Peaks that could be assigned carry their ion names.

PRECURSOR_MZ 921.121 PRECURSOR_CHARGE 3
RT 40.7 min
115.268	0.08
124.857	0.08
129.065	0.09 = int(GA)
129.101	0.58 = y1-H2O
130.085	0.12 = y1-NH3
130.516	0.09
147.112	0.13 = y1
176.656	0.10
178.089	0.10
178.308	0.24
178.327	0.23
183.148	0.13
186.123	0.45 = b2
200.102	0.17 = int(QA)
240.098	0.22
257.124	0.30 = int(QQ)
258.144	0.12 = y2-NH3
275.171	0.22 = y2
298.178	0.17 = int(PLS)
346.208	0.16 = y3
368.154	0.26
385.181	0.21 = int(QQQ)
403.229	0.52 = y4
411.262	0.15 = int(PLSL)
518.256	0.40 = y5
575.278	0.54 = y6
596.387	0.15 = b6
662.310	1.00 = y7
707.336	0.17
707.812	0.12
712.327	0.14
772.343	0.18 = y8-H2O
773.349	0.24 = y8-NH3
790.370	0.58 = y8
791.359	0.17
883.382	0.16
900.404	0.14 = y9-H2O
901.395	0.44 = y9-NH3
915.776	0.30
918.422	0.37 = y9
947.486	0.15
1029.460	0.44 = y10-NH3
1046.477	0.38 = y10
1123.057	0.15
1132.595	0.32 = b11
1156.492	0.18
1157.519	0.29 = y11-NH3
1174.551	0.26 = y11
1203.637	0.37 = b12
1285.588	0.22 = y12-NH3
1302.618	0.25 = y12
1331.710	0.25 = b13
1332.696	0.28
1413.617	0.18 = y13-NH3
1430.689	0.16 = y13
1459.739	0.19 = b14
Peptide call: GKPLSLSSSFQAQQQQQQQSGN[Deamidated]GAQK, probability 98%
PTMs: deamidation on N22; Chemical formula: C114H185N37O43; Calculated mass: 2760.3427 Da; Explained intensity: 76%; Protein: Spo12 family protein (FGENESH: predicted gene_12.310, A0A0K3CKX3); Measured neutral mass: 2760.341 Da; Order not shown by the fragments: G1-K2, P3-L6, S7-Q11

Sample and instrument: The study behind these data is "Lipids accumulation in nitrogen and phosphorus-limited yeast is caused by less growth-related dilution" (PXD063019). Species listed for the study: Yarrowia lipolytica and Rhodotorula toruloides. Conditions of this sample: strain: IFO0880; material: cells; method: label-free data-dependent acquisition, Orbitrap Fusion Lumos. The sample was digested using trypsin. Precursors were fragmented using HCD.